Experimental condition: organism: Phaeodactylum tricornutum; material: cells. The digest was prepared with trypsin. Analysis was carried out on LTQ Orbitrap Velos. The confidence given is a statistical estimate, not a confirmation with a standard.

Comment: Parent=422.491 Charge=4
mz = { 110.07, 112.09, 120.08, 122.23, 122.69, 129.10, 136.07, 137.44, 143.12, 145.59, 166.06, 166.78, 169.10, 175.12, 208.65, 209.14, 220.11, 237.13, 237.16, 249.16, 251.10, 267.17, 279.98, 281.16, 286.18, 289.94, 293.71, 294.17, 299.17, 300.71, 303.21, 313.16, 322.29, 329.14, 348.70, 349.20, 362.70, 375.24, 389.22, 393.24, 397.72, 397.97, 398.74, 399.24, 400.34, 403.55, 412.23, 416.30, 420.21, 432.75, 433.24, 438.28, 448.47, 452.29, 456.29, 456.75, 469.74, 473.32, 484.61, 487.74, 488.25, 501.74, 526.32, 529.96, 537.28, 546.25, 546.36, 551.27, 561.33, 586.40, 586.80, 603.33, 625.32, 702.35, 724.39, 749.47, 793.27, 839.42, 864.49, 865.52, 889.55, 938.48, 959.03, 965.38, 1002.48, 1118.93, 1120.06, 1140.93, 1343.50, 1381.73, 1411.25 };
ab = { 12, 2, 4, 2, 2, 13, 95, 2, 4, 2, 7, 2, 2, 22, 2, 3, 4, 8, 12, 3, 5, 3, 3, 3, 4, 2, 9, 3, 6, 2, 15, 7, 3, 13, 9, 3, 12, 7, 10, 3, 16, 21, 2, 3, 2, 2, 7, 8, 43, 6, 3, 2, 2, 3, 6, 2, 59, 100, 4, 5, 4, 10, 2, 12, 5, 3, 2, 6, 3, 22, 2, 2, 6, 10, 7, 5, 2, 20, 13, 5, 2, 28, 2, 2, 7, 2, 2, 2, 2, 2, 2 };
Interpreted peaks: y(1) (175.12) | y(2) (303.21) | y(3) (416.30) | y(3)^2 (208.65) | y(4) (473.32) | y(4)^2 (237.16) | y(5) (586.40) | y(5)^2 (293.71) | y(6) (749.47) | y(6)^2 (375.24) | y(7) (864.49) | y(7)^2 (432.75) | y(13)^3 (529.96) | y(13)^4 (397.72) | b(2) (237.13) | b(3) (393.24) | b(5) (561.33) | b(5)^2 (281.16) | b(6) (724.39) | b(6)^2 (362.70) | b(7)^2 (412.23) | b(8) (938.48) | b(8)^2 (469.74) | b(9)^2 (551.27) | y(2)-17 (286.18) | y(4)-17 (456.29) | a(2) (209.14) | internal-PA (169.10) | internal-HR (294.17) | immonium H (110.07) | immonium R-17 (112.09) | immonium Y (136.07) | y(13)^4 iso1 (397.97)
Peptide call: VHRPAYVDYIGIKR
Reliability: almost certain
Mods: none; Theoretical neutral mass: 1685.9366 Da; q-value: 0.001; Neutral mass: 1685.935 Da; Residues whose order the peaks leave open: P4-A5